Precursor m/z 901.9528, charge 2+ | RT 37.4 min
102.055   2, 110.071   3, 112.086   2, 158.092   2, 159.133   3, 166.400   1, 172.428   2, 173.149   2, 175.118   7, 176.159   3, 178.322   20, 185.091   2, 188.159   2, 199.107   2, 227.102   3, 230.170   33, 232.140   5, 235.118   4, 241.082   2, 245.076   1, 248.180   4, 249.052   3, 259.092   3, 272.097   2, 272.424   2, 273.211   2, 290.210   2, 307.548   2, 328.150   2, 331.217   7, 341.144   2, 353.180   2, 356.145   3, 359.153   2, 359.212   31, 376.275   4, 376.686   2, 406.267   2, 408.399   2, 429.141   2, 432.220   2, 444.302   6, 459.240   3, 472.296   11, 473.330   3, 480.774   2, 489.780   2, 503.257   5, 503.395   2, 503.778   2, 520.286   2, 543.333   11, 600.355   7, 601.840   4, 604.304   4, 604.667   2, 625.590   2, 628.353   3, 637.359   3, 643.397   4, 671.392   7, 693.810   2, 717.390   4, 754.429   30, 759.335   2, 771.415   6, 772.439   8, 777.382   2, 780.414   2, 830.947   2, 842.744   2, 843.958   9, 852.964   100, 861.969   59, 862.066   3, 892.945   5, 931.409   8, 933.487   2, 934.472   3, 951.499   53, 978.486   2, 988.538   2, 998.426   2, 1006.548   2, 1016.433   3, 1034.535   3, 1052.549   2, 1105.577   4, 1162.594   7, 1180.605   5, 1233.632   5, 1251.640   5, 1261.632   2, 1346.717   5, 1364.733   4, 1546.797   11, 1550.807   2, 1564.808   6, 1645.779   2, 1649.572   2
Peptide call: (+229.16)-EIAGAT(+79.97)PHITAAEGR
Conf.: confident
Other candidates: none
PTMs: a TMT 6/10/11-plex tag on the N-terminus and phosphorylation on T6; Molecular formula: C71[13C]4H125N21[15N]O27P; Theoretical neutral mass: 1801.8927 Da; Error: -0.9 ppm; Share of listed intensity explained: 60%; Bonds covered: 12 of 14; Precursor neutral mass: 1801.891 Da
Identified fragments: immonium E at 102.055 | immonium H at 110.071 | immonium R-NH3 at 112.086 | y1-NH3 at 158.092 | y1 at 175.118 | whole tag at 230.170 | y2 at 232.140 | PH internal at 235.118 | a1 at 331.217 | b1 at 359.212 | y4 at 432.220 | a2 at 444.302 | b2 at 472.296 | y5 at 503.257 | PHITA internal at 520.286 | b3 at 543.333 | b4 at 600.355 | b10-H3PO4++ at 601.840 | y6 at 604.304 | b11-H3PO4++ at 637.359 | a5 at 643.397 | b5 at 671.392 | y7 at 717.390 | b6-H3PO4 at 754.429 | b13-H2O++ at 777.382 | parent-H3PO4++ at 852.964 | parent-H2O++ at 892.945 | y9-H2O at 933.487 | y9-NH3 at 934.472 | y9 at 951.499 | b8-H3PO4 at 988.538 | y10-H3PO4 at 1034.535 | y11-H3PO4 at 1105.577 | y12-H3PO4 at 1162.594 | y13-H3PO4 at 1233.632 | y14-H3PO4 at 1346.717

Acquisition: The sample was sourced from Mus musculus. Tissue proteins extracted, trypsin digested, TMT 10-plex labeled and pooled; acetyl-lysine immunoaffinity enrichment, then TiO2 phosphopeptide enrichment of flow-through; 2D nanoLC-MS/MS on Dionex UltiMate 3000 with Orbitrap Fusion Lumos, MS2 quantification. Conditions of this sample: strain: C57BL/6J; material: quadriceps muscle; extract: TiO2 phosphopeptide enrichment (acetyl-lysine flow-through); sex: female; mixed groups: young, aged, aged + Corylin, pooled reference. The proteins underwent trypsin digestion. Mass spectrometer: Orbitrap Fusion Lumos.